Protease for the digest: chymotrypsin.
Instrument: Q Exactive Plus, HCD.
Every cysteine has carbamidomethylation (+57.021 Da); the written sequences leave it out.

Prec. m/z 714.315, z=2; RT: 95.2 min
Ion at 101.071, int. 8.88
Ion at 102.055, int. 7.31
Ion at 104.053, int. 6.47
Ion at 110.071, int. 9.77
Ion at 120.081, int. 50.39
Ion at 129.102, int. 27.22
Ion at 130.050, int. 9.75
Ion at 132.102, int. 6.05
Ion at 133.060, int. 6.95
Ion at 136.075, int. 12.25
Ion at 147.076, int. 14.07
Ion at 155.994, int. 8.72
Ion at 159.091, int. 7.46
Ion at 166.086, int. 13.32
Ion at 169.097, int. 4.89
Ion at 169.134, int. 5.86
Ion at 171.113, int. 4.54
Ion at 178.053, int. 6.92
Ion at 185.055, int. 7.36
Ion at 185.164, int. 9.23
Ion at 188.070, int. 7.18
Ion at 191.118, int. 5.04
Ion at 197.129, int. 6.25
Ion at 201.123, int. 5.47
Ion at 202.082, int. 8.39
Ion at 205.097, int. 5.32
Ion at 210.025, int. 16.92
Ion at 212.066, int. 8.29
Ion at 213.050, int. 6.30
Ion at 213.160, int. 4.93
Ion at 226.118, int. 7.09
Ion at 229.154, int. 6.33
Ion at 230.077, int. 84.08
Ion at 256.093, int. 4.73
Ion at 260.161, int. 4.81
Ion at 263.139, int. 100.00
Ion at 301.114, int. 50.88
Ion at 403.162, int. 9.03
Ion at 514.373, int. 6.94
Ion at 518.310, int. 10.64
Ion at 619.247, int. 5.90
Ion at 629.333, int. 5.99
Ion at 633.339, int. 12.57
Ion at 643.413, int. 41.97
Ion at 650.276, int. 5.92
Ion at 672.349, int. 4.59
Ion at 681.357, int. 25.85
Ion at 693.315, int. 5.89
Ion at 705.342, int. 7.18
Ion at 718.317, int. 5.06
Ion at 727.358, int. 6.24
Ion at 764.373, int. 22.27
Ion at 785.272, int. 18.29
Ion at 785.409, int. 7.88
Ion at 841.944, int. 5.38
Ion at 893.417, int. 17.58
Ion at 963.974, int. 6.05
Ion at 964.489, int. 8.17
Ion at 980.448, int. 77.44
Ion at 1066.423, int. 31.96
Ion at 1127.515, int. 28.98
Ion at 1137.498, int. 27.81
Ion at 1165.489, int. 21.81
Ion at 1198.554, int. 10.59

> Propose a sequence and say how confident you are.
- DNAFSEMDRVPF, probability 99%

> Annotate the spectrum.
y2 at 263.139 | b2 at 230.077 | y8 at 980.448 | b3 at 301.114 | imm. F at 120.081 | b9 at 1066.423 | y9 at 1127.515 | a10 at 1137.498 | y6 at 764.373 | b10 at 1165.489 | y7 at 893.417 | y1 at 166.086 | y5 at 633.339 | y4 at 518.310 | y10 at 1198.554 | a2 at 202.082 | b2-H2O at 212.066 | imm. E at 102.055 | imm. M at 104.053 | b2-NH3 at 213.050 | int(VP) at 197.129 | int(VP-CO) at 169.134

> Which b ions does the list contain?
b2, b3, b9 and b10.

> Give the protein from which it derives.
Signal transducer and activator of transcription 6 (STAT6, P42226), residues 429 to 440.

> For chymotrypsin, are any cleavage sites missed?
Uncut after F4; total 1.